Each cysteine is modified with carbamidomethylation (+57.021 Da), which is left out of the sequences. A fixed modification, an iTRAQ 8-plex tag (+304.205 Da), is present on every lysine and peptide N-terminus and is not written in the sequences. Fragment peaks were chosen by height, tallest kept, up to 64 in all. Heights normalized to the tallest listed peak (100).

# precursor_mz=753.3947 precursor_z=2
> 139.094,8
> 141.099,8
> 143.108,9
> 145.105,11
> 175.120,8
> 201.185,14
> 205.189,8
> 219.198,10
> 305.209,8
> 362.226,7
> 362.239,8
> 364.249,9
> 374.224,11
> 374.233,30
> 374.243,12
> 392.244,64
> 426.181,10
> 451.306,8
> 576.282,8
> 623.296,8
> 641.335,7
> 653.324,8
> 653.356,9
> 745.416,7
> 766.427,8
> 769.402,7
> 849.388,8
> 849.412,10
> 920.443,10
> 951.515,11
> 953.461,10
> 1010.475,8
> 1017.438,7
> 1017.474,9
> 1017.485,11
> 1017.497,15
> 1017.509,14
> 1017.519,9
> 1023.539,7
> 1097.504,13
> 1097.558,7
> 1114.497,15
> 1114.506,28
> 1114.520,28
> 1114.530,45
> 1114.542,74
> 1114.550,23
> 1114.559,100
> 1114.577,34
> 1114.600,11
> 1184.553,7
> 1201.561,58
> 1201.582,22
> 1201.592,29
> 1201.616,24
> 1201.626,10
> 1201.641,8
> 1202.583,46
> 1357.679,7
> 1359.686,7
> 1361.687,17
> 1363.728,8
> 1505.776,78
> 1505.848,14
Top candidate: SPPACISQWR (confidence 90%)
Mods: only the fixed ones; Monoisotopic mass: 1504.7763 Da; Precursor mass error: -1.0 ppm; Bond coverage: 7 of 9; From protein: Thymidylate kinase-like domain-containing protein (CMPK2, A0ABI7VR26); Position in protein: 278-287; Protein's organism: Felis catus; Stretches of unproven order: C5-I6, Q8-W9
Peak annotations: y1 = 175.120; a1 = 364.249; b1 = 392.244; y4 = 576.282; y6 = 849.412; y7 = 920.443; y8 = 1017.497; b7 = 1017.519; y9-17 = 1097.504; y9 = 1114.550

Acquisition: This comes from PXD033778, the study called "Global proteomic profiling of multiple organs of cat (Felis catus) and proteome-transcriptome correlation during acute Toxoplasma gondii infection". The origin of the sample is Felis catus. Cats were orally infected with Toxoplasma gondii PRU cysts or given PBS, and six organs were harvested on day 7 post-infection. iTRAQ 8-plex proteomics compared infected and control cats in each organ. Sample details: time: 7 days post-infection. The digest was prepared with trypsin. Spectra were acquired on TripleTOF 5600.